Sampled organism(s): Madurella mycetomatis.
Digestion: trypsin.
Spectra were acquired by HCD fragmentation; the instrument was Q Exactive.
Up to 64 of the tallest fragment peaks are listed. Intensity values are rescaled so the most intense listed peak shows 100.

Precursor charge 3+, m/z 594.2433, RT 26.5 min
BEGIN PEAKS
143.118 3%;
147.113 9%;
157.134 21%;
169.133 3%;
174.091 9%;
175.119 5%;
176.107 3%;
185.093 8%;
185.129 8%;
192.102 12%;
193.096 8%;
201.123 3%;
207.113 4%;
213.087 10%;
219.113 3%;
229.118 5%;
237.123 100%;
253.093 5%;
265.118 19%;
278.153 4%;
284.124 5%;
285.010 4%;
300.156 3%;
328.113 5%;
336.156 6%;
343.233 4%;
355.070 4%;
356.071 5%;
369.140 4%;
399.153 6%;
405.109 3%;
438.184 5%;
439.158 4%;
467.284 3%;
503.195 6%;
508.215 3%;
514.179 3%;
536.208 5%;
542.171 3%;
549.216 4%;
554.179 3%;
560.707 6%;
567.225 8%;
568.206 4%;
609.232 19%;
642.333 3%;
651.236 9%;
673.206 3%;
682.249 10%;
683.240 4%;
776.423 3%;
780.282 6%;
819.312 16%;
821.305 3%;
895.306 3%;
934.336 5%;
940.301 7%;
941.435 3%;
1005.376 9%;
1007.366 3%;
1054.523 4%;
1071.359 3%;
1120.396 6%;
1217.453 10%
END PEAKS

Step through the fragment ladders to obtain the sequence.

Precursor m/z 594.2433 at 3+ works out to 1779.708 Da neutral mass.

With water plus a proton (19.018) as the starting point, the y ladder from the C-terminus reads:
y1 147.113: +128.095 = K
y2 278.153: +131.040 = M
y3 438.184: +160.031 = C(+57.02)
y4 567.225: +129.041 = E
y5 682.249: +115.024 = D
y6 819.312: +137.063 = H
y7 934.336: +115.024 = D
y8 1005.376: +71.040 = A
y9 1120.396: +115.020 = D
y10 1217.453: +97.057 = P
Gap between the last y ion and the whole peptide (MH+): 563.26 = a gap, not read here

b series | from N-terminus | start H+ (1.007):
b2 265.118: +264.111 = a gap (could be T + Y, in either order)
b3 336.156: +71.038 = A

Given the precursor mass, the b ion at 336.156 and the y ion at 1217.453 break bonds that are 228.11 apart: a gap (could be D + L/I, or E + V, in either order)

These singly charged ions give only part of the sequence: [gap 264.111]A[gap 228.11]PDADHDEC(cam)MK.

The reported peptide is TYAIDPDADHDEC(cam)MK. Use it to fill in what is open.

The gap of 264.111 is TY, calculated 264.111.
The gap of 228.11 is ID, calculated 228.111.
Calculated mass 1779.708 Da; observed 1779.708 Da.

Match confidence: very strong, 99%
Interpreted peaks:
y1 147.113
internal AI-CO 157.134
internal DP-CO 185.093
internal AI 185.129
internal ID-CO 201.123
internal DP 213.087
internal ID 229.118
a2 237.123
internal DH 253.093
b2 265.118
y2 278.153
internal PDA 284.124
internal AID 300.156
internal DPD 328.113
b3 336.156
internal DPDA 399.153
internal DEC(cam) 405.109
y3 438.184
internal DADH 439.158
y8++ 503.195
internal PDADH 536.208
y4-H2O 549.216
y9++ 560.707
y4 567.225
y10++ 609.232
internal PDADHD 651.236
y5 682.249
y6 819.312
y7 934.336
y8 1005.376
y9 1120.396
y10 1217.453